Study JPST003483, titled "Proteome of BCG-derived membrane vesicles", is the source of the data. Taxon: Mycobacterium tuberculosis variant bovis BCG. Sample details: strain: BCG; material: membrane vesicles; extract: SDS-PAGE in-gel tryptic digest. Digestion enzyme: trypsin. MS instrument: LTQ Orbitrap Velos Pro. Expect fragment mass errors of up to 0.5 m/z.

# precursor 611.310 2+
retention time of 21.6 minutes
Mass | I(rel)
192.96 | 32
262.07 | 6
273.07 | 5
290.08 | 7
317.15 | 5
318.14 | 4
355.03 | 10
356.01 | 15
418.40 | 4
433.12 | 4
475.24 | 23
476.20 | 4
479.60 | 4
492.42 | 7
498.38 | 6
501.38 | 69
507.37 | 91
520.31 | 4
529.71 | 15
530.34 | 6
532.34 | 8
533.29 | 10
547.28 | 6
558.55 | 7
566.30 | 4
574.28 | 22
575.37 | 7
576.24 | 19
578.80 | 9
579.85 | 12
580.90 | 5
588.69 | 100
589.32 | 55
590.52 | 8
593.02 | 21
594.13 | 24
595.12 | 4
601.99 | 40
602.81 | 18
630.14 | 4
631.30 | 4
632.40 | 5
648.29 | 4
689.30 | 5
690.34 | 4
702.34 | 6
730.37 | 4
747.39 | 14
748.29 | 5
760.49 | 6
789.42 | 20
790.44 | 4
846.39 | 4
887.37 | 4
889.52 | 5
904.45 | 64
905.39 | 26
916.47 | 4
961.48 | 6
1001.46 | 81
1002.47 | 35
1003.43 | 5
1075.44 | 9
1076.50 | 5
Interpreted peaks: y10 at 1001.46, y10^2 at 501.38, y9 at 904.45, precursor-H2O^2 at 601.99, y10 M+1 at 1002.47, a1 at 192.96, b8 at 905.39, y5 at 475.24, y6 at 574.28, y8 at 789.42, b6 at 747.39, b10 at 1075.44, a2 at 290.08, y6 M+1 at 575.37, y7 at 702.34, b10 M+1 at 1076.50, y3 at 317.15, b6 M+1 at 748.29, y5 M+1 at 476.20, b5-NH3 at 631.30, y8 M+1 at 790.44, b5 at 648.29, b4 at 520.31, b3 at 433.12, b5-H2O at 630.14, b2 at 318.14, b6-NH3 at 730.37
Sequences that fit: {"(cam)-YPDSQVGTAVK": "high"}
Modifications: carbamidomethylation on the N-terminus
Chemical formula: C53H84N14O19
Calculated monoisotopic mass: 1220.6037 Da
Matched intensity: 49%
Protein: Phosphate-binding protein PstS 3 (pstS3, P9WGT7)
Taxon: Mycobacterium tuberculosis
Neutral mass: 1220.605 Da
Order not shown by the fragments: G7-T8, A9-V10